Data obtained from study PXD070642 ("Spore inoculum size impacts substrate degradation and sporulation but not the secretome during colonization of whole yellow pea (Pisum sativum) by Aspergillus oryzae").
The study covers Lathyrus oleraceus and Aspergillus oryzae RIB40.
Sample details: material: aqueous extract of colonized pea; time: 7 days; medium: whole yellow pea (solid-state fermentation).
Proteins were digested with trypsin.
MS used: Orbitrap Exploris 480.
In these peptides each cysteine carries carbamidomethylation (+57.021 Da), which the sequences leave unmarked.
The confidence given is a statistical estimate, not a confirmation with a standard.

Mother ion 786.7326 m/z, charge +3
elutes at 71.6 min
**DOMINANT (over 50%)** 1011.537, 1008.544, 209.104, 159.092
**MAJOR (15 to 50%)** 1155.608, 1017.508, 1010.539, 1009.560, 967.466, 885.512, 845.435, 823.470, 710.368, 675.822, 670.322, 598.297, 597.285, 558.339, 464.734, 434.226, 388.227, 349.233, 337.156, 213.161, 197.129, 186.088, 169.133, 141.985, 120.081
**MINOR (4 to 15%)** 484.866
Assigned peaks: y4 = 434.226; y5 +Y = 597.285; y6 +I = 710.368; y7 +L = 823.470; y9 +GQ = 1008.544; y10 +F = 1155.608; b2 +AH = 209.104; b9 = 845.435; b11 +TA = 1017.508; b13 2+ +WF = 675.822; b10-H2O 2+ = 464.734; PV-CO internal = 169.133; GQ internal = 186.088; PV internal = 197.129; immonium F = 120.081; immonium W = 159.092
Rank 1: AHPVAPSGQTAWFGQLIYTADK, 90%
Calculated monoisotopic mass: 2357.1804 Da | Share of listed intensity explained: 65% | Bonds covered: 9 of 21 | Protein match: DNA, SC001 (AO090001000617, Q2UMU8) | Observed mass: 2357.176 Da | Order not fixed by the main ion series: A1-H2, P3-Q9, T10-A11, G14-Q15, T19-K22